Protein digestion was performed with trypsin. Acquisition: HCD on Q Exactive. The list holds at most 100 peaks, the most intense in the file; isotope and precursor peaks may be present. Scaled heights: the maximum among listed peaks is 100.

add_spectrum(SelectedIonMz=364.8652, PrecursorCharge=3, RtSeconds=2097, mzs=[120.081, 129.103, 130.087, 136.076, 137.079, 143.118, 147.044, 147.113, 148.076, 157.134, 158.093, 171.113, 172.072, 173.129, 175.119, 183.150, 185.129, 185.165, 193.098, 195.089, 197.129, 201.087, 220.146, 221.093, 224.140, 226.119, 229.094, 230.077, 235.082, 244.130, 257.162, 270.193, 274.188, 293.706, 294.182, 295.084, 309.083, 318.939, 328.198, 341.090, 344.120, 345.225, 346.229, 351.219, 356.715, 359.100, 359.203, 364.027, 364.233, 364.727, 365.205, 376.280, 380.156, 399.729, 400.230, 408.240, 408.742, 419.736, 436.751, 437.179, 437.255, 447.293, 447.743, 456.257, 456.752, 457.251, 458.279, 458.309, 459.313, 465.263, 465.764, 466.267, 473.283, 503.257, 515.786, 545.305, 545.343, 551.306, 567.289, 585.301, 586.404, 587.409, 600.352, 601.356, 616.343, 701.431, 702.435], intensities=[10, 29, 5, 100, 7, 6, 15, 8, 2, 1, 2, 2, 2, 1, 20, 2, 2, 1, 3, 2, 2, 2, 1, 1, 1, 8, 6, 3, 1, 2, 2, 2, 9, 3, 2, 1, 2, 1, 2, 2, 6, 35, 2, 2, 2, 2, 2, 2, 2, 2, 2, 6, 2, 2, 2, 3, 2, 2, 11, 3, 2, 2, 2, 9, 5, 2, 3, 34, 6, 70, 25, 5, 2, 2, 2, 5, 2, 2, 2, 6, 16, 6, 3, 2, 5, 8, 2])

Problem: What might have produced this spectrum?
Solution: YGGNDKIAVR
Certainty: confident
Close rivals: none found

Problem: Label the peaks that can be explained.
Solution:
y1 175.119
y2 274.188
y3 345.225
y4 458.309
y5 586.404
y5++ 293.706
y6 701.431
y6++ 351.219
y7++ 408.240
y8++ 436.751
y9++ 465.263
b2 221.093
y1-NH3 158.093
y2-NH3 257.162
y3-NH3 328.198
y7-NH3++ 399.729
y9-H2O++ 456.257
y9-NH3++ 456.752
a2 193.098
AV-CO internal 143.118
IA-CO internal 157.134
AV internal 171.113
GN internal 172.072
IA internal 185.129
GGN internal 229.094
ND internal 230.077
DK internal 244.130
GGND internal 344.120
Imm-Y 136.076
Imm-Y iso1 137.079
y3 iso1 346.229
y7-NH3++ iso1 400.230
y7++ iso1 408.742
y8++ iso1 437.255
y9-NH3++ iso1 457.251
y4 iso1 459.313
y9++ iso1 465.764
y9++ iso2 466.267
y5 iso1 587.409
y6 iso1 702.435

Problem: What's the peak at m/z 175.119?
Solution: At m/z 175.119: y1, corresponding to the last residue (R), charge 1+.

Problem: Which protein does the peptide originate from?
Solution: Intracellular hyaluronan-binding protein 4 (HABP4, Q5JVS0), residues 219 to 228.

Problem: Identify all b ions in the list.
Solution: b2.

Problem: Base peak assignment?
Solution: The signal at m/z 136.076 is annotated Imm-Y: the immonium ion of tyrosine.